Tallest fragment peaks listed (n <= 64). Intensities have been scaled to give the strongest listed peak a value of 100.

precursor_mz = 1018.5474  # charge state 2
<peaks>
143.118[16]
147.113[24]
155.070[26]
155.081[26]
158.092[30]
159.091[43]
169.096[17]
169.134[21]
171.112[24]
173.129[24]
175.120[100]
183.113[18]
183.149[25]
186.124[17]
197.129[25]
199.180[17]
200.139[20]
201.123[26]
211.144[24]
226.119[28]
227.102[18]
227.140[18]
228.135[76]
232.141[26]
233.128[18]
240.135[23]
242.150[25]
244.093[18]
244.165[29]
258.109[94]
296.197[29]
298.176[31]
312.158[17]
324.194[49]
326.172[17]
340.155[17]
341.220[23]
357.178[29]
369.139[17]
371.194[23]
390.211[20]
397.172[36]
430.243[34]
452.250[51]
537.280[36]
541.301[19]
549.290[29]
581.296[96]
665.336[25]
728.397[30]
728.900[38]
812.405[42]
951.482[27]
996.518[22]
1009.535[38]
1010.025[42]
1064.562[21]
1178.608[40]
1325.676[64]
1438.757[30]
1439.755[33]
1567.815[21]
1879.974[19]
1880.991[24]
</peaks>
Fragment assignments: 175.120 [y1+ +R] | 232.141 [y2+ +G] | 390.211 [y4+ +GT] | 537.280 [y5+ +F] | 665.336 [y6+ +Q] | 812.405 [y7+ +F] | 541.301 [y9++ +LR] | 728.397 [y12++ +LFN] | 324.194 [b3+ +[-17.0265]-QLV] | 452.250 [b4+ +Q] | 581.296 [b5+ +E] | 158.092 [y1-NH3+] | 951.482 [y8-NH3+] | 1064.562 [y9-NH3+] | 1178.608 [y10-NH3+] | 1325.676 [y11-NH3+] | 1438.757 [y12-NH3+] | 1567.815 [y13-NH3+] | 197.129 [a2+] | 296.197 [a3+] | 1009.535 [precursor-H2O++] | 1010.025 [precursor-NH3++] | 200.139 [internal-VQ-CO] | 228.135 [internal-VQ] | 258.109 [internal-QE] | 341.220 [internal-LVQ] | 357.178 [internal-VQE] | 371.194 [internal-QEL] | 728.900 [y12++ M+1] | 1439.755 [y12-NH3+ M+1]
Suggested sequence: [-17.0265]-QLVQELFNLRFQFGTGR
Estimated probability: 0.99
Modifications: cyclisation to pyroglutamate on the N-terminus | Elemental formula: C94H142N26O25 | Error: +8.0 ppm | Matched intensity: 60% | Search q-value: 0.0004 | Organism: Nitrospira moscoviensis | Stretches of unproven order: Q1-V3, L6-N8, L9-R10, G14-T15

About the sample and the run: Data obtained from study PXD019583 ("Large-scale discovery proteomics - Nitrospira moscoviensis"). Sample from Nitrospira moscoviensis. Conditions of this sample: strain: M-1; genome: NZ_CP011801.1; material: cells; medium: NOB mineral salts medium with nitrite; setting: membrane bioreactor, steady state; extract: membrane protein fraction (DDM solubilised). The digest was prepared with trypsin. Instrument used: Q Exactive.